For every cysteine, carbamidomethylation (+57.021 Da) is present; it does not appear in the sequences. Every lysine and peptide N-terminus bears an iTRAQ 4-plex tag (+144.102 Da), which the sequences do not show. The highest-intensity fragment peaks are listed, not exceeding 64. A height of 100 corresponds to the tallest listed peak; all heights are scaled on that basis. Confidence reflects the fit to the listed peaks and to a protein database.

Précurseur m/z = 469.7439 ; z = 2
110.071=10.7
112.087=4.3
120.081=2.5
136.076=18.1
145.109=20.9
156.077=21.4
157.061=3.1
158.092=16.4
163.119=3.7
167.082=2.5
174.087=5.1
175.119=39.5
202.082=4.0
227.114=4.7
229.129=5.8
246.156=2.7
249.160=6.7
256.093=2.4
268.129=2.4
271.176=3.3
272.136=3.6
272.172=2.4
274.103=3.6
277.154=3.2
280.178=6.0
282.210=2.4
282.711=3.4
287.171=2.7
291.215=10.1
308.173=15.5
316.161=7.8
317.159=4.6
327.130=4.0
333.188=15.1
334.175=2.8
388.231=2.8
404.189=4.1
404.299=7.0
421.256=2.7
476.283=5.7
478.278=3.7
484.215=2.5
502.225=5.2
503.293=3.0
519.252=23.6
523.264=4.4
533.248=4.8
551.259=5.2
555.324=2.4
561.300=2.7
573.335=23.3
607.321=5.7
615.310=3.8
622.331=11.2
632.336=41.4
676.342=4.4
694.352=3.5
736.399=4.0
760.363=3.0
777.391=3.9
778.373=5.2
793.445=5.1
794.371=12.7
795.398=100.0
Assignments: y1 +R at 175.119, y4 +VGG at 388.231, y6 +SF at 622.331, b2 +GD at 317.159, b3 +S at 404.189, b4 +F at 551.259, y1-NH3 at 158.092, y3-NH3 at 272.136, b4-H2O at 533.248, a4 at 523.264, immonium R-NH3 at 112.087, immonium F at 120.081, cleaved tag at 145.109
First choice: GDSFVGGR
Match probability: 0.98
Modified residues: only the fixed ones
Theoretical neutral mass: 937.4739 Da
Precursor error: -0.7 ppm
Explained intensity: 22%
Bonds covered: 4 of 7
Protein: Succinate-semialdehyde dehydrogenase, mitochondrial (Aldh5a1, Q8BWF0)
Residues: 49-56
Species: Mus musculus
Residues whose order the peaks leave open: G1-D2, V5-G7

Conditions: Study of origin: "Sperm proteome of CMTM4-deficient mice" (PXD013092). Origin (species): Mus musculus. Proteins were cut into peptides with trypsin. MS/MS acquired on Q Exactive.